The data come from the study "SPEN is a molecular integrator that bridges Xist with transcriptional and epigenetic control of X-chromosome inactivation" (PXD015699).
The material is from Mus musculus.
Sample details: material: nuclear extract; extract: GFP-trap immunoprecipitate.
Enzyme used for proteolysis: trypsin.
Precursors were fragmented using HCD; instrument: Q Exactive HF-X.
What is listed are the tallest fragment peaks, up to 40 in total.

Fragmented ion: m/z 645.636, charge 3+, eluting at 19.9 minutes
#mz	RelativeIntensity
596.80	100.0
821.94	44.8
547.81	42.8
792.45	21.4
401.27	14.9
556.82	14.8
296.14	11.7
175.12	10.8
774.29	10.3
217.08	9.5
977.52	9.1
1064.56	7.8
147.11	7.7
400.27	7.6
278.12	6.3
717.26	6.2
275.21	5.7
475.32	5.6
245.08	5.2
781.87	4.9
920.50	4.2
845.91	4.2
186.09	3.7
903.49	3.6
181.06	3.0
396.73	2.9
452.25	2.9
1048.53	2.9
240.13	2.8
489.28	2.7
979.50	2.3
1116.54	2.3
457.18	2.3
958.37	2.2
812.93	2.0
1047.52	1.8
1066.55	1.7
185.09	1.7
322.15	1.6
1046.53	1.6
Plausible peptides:
- DEKNDDGPSGQTSESLKK, 99%
Modifications: none; Matched intensity: 29%; Bond coverage: 11 of 17; Neutral mass: 1933.886 Da; Order taken from the database: D1-E2, N4-D6, T12-E14, S15-L16
Peaks accounted for: 147.11 is y1; 217.08 is a2; 245.08 is b2; 275.21 is y2; 396.73 is y7²⁺; 452.25 is y8-NH3²⁺; 475.32 is y4; 717.26 is b6; 774.29 is b7; 781.87 is y15²⁺; 792.45 is y7; 845.91 is y16²⁺; 903.49 is y8-NH3; 920.50 is y8; 958.37 is b9; 977.52 is y9; 1047.52 is y10-NH3; 1064.56 is y10